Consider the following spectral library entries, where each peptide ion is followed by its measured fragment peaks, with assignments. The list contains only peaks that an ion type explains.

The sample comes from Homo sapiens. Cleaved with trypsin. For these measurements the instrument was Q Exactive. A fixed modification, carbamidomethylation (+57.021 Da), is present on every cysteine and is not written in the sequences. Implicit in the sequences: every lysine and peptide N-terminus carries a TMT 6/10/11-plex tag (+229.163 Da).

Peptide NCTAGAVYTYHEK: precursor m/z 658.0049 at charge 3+
```text
moz:110.072 rel_int:56 ion:Imm-H
moz:133.043 rel_int:2 ion:Imm-C(cam)
moz:136.076 rel_int:79 ion:Imm-Y
moz:230.170 rel_int:50 ion:cleaved tag
moz:235.144 rel_int:2 ion:internal-VY-CO
moz:237.124 rel_int:9 ion:internal-YT-CO
moz:239.114 rel_int:5 ion:internal-HE-CO
moz:247.108 rel_int:4 ion:internal-YT-H2O
moz:249.098 rel_int:3 ion:internal-HE-H2O
moz:263.139 rel_int:1 ion:internal-VY
moz:265.119 rel_int:4 ion:internal-YT
moz:267.109 rel_int:8 ion:internal-HE
moz:273.135 rel_int:4 ion:internal-YH-CO
moz:301.130 rel_int:8 ion:internal-YH
moz:301.148 rel_int:2 ion:internal-TAGA
moz:316.219 rel_int:3 ion:a1+
moz:344.213 rel_int:12 ion:b1+
moz:364.187 rel_int:1 ion:internal-VYT
moz:376.276 rel_int:49 ion:y1+
moz:430.173 rel_int:2 ion:internal-YHE
moz:476.248 rel_int:8 ion:a2+
moz:487.307 rel_int:7 ion:y2-H2O+
moz:504.244 rel_int:13 ion:b2+
moz:505.318 rel_int:73 ion:y2+
moz:577.295 rel_int:8 ion:a3+
moz:587.281 rel_int:9 ion:b3-H2O+
moz:605.291 rel_int:20 ion:b3+
moz:642.377 rel_int:51 ion:y3+
moz:648.333 rel_int:5 ion:a4+
moz:676.329 rel_int:21 ion:b4+
moz:705.353 rel_int:4 ion:a5+
moz:716.323 rel_int:4 ion:b5-NH3+
moz:733.351 rel_int:100 ion:b5+
moz:776.392 rel_int:41 ion:a6+
moz:786.375 rel_int:1 ion:b6-H2O+
moz:804.387 rel_int:100 ion:b6+
moz:875.459 rel_int:10 ion:a7+
moz:903.456 rel_int:34 ion:b7+
moz:906.489 rel_int:7 ion:y5+
moz:1038.526 rel_int:2 ion:a8+
moz:1051.545 rel_int:1 ion:y6-H2O+
moz:1066.517 rel_int:7 ion:b8+
moz:1069.549 rel_int:3 ion:y6+
moz:1149.551 rel_int:4 ion:b9-H2O+
moz:1167.570 rel_int:3 ion:b9+
```
Reliability: 0.99

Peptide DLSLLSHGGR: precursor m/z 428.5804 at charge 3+
```text
moz:110.071 rel_int:46 ion:Imm-H
moz:112.087 rel_int:3 ion:Imm-R-NH3
moz:158.092 rel_int:9 ion:y1-NH3+
moz:167.093 rel_int:4 ion:internal-HG-CO
moz:173.129 rel_int:2 ion:internal-LS-CO
moz:175.119 rel_int:15 ion:y1+
moz:195.088 rel_int:10 ion:internal-HG
moz:201.123 rel_int:2 ion:internal-LS
moz:230.170 rel_int:21 ion:cleaved tag
moz:232.140 rel_int:3 ion:y2+
moz:252.109 rel_int:2 ion:internal-HGG
moz:272.135 rel_int:5 ion:y3-NH3+
moz:289.162 rel_int:46 ion:y3+
moz:320.172 rel_int:1 ion:internal-LSH-H2O
moz:338.183 rel_int:2 ion:internal-LSH
moz:339.141 rel_int:2 ion:internal-SHGG
moz:345.197 rel_int:38 ion:b1+
moz:409.194 rel_int:6 ion:y4-NH3+
moz:426.220 rel_int:22 ion:y4+
moz:430.286 rel_int:15 ion:a2+
moz:458.281 rel_int:38 ion:b2+
moz:495.242 rel_int:4 ion:y5-H2O+
moz:513.252 rel_int:48 ion:y5+
moz:517.318 rel_int:20 ion:a3+
moz:527.302 rel_int:30 ion:b3-H2O+
moz:545.313 rel_int:100 ion:b3+
moz:608.327 rel_int:2 ion:y6-H2O+
moz:626.336 rel_int:13 ion:y6+
moz:630.402 rel_int:20 ion:a4+
moz:640.386 rel_int:11 ion:b4-H2O+
moz:658.396 rel_int:32 ion:b4+
moz:739.421 rel_int:2 ion:y7+
moz:743.484 rel_int:2 ion:a5+
moz:771.480 rel_int:4 ion:b5+
moz:826.453 rel_int:2 ion:y8+
moz:830.516 rel_int:1 ion:a6+
moz:840.501 rel_int:2 ion:b6-H2O+
moz:858.512 rel_int:2 ion:b6+
```
Reliability: 0.99

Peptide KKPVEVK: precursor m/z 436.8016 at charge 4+
```text
moz:230.170 rel_int:100 ion:cleaved tag
moz:326.171 rel_int:4 ion:internal-PVE
moz:376.276 rel_int:43 ion:y1+
moz:475.344 rel_int:26 ion:y2+
moz:559.433 rel_int:17 ion:a1+
moz:586.377 rel_int:6 ion:y3-H2O+
moz:587.427 rel_int:14 ion:b1+
moz:604.383 rel_int:20 ion:y3+
moz:703.456 rel_int:7 ion:y4+
moz:800.508 rel_int:26 ion:y5+
moz:916.691 rel_int:52 ion:a2+
moz:944.684 rel_int:28 ion:b2+
moz:1041.739 rel_int:4 ion:b3+
moz:1112.812 rel_int:25 ion:a4+
moz:1140.805 rel_int:6 ion:b4+
moz:1157.766 rel_int:10 ion:y6+
moz:1241.853 rel_int:13 ion:a5+
moz:1269.850 rel_int:38 ion:b5+
moz:1368.921 rel_int:6 ion:b6+
```
Reliability: 0.99

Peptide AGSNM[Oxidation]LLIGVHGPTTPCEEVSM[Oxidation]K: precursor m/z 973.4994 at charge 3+
```text
moz:110.071 rel_int:100 ion:Imm-H
moz:230.170 rel_int:64 ion:cleaved tag
moz:256.129 rel_int:5 ion:internal-GPT
moz:273.212 rel_int:17 ion:a1+
moz:294.156 rel_int:6 ion:internal-GVH
moz:301.207 rel_int:13 ion:b1+
moz:351.177 rel_int:4 ion:internal-GVHG
moz:358.229 rel_int:6 ion:b2+
moz:376.276 rel_int:27 ion:y1+
moz:387.133 rel_int:16 ion:internal-PCE
moz:417.267 rel_int:5 ion:a3+
moz:419.123 rel_int:7 ion:internal-CEE
moz:445.261 rel_int:10 ion:b3+
moz:459.313 rel_int:21 ion:y2-CH4SO+
moz:488.181 rel_int:6 ion:internal-TPCE
moz:516.176 rel_int:21 ion:internal-PCEE
moz:523.315 rel_int:3 ion:y2+
moz:531.309 rel_int:14 ion:a4+
moz:546.345 rel_int:52 ion:y3-CH4SO+
moz:559.304 rel_int:43 ion:b4+
moz:610.342 rel_int:8 ion:y3+
moz:615.244 rel_int:8 ion:internal-PCEEV
moz:642.341 rel_int:44 ion:b5-CH4SO+
moz:645.413 rel_int:20 ion:y4-CH4SO+
moz:702.278 rel_int:3 ion:internal-PCEEVS
moz:706.339 rel_int:80 ion:b5+
moz:709.413 rel_int:4 ion:y4+
moz:755.425 rel_int:82 ion:b6-CH4SO+
moz:774.455 rel_int:17 ion:y5-CH4SO+
moz:791.429 rel_int:10 ion:a6+
moz:819.424 rel_int:48 ion:b6+
moz:868.509 rel_int:88 ion:b7-CH4SO+
moz:903.498 rel_int:11 ion:y6-CH4SO+
moz:932.508 rel_int:32 ion:b7+
moz:967.494 rel_int:3 ion:y6+
moz:981.593 rel_int:30 ion:b8-CH4SO+
moz:1038.615 rel_int:62 ion:b9-CH4SO+
moz:1045.590 rel_int:9 ion:b8+
moz:1063.528 rel_int:9 ion:y7-CH4SO+
moz:1102.613 rel_int:19 ion:b9+
moz:1137.683 rel_int:24 ion:b10-CH4SO+
moz:1160.583 rel_int:55 ion:y8-CH4SO+
moz:1173.682 rel_int:4 ion:a10+
moz:1201.679 rel_int:8 ion:b10+
moz:1224.580 rel_int:10 ion:y8+
moz:1261.631 rel_int:6 ion:y9-CH4SO+
moz:1274.741 rel_int:5 ion:b11-CH4SO+
moz:1331.763 rel_int:8 ion:b12-CH4SO+
moz:1459.726 rel_int:6 ion:y11-CH4SO+
moz:1516.751 rel_int:4 ion:y12-CH4SO+
moz:1653.802 rel_int:5 ion:y13-CH4SO+
```
Reliability: 0.99

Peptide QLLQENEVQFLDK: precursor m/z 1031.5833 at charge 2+
```text
moz:199.180 rel_int:1 ion:internal-LL-CO
moz:216.097 rel_int:1 ion:internal-EN-CO
moz:226.082 rel_int:2 ion:internal-EN-H2O
moz:227.175 rel_int:1 ion:internal-LL
moz:228.134 rel_int:3 ion:internal-VQ
moz:230.170 rel_int:100 ion:cleaved tag
moz:242.150 rel_int:3 ion:internal-LQ
moz:244.093 rel_int:6 ion:internal-EN
moz:258.108 rel_int:2 ion:internal-QE
moz:276.134 rel_int:1 ion:internal-QF
moz:330.234 rel_int:30 ion:a1+
moz:343.161 rel_int:3 ion:internal-NEV
moz:355.234 rel_int:2 ion:internal-LLQ
moz:358.229 rel_int:79 ion:b1+
moz:372.151 rel_int:2 ion:internal-QEN
moz:376.276 rel_int:60 ion:y1+
moz:443.318 rel_int:14 ion:a2+
moz:454.285 rel_int:1 ion:b2-NH3+
moz:471.313 rel_int:60 ion:b2+
moz:472.202 rel_int:2 ion:internal-ENEV
moz:491.302 rel_int:17 ion:y2+
moz:501.193 rel_int:2 ion:internal-QENE
moz:504.245 rel_int:2 ion:internal-EVQF
moz:556.402 rel_int:8 ion:a3+
moz:584.397 rel_int:36 ion:b3+
moz:604.387 rel_int:13 ion:y3+
moz:684.459 rel_int:6 ion:a4+
moz:712.455 rel_int:25 ion:b4+
moz:751.455 rel_int:16 ion:y4+
moz:813.502 rel_int:6 ion:a5+
moz:841.498 rel_int:15 ion:b5+
moz:861.500 rel_int:3 ion:y5-H2O+
moz:862.487 rel_int:6 ion:y5-NH3+
moz:879.513 rel_int:11 ion:y5+
moz:927.544 rel_int:3 ion:a6+
moz:938.512 rel_int:2 ion:b6-NH3+
moz:955.541 rel_int:13 ion:b6+
moz:978.580 rel_int:9 ion:y6+
moz:1023.064 rel_int:2 ion:p-NH3++
moz:1056.588 rel_int:5 ion:a7+
moz:1066.574 rel_int:1 ion:b7-H2O+
moz:1067.557 rel_int:4 ion:b7-NH3+
moz:1084.582 rel_int:21 ion:b7+
moz:1107.625 rel_int:2 ion:y7+
moz:1155.651 rel_int:2 ion:a8+
moz:1166.628 rel_int:2 ion:b8-NH3+
moz:1183.653 rel_int:9 ion:b8+
moz:1204.634 rel_int:1 ion:y8-NH3+
moz:1221.663 rel_int:3 ion:y8+
moz:1294.686 rel_int:2 ion:b9-NH3+
moz:1311.710 rel_int:4 ion:b9+
moz:1333.678 rel_int:1 ion:y9-NH3+
moz:1350.712 rel_int:1 ion:y9+
moz:1686.894 rel_int:1 ion:b12+
```
Reliability: 0.99

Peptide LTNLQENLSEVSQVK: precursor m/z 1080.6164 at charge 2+
```text
moz:228.133 rel_int:9 ion:internal-NL
moz:230.170 rel_int:100 ion:cleaved tag
moz:315.259 rel_int:19 ion:a1+
moz:343.255 rel_int:36 ion:b1+
moz:376.276 rel_int:43 ion:y1+
moz:444.301 rel_int:20 ion:b2+
moz:475.345 rel_int:24 ion:y2+
moz:530.349 rel_int:12 ion:a3+
moz:558.345 rel_int:41 ion:b3+
moz:643.435 rel_int:16 ion:a4+
moz:671.428 rel_int:20 ion:b4+
moz:690.436 rel_int:23 ion:y4+
moz:771.494 rel_int:12 ion:y5-H2O+
moz:799.487 rel_int:26 ion:b5+
moz:900.529 rel_int:10 ion:y6-H2O+
moz:928.530 rel_int:21 ion:b6+
moz:1005.578 rel_int:13 ion:y7+
moz:1042.571 rel_int:24 ion:b7+
```
Reliability: 0.99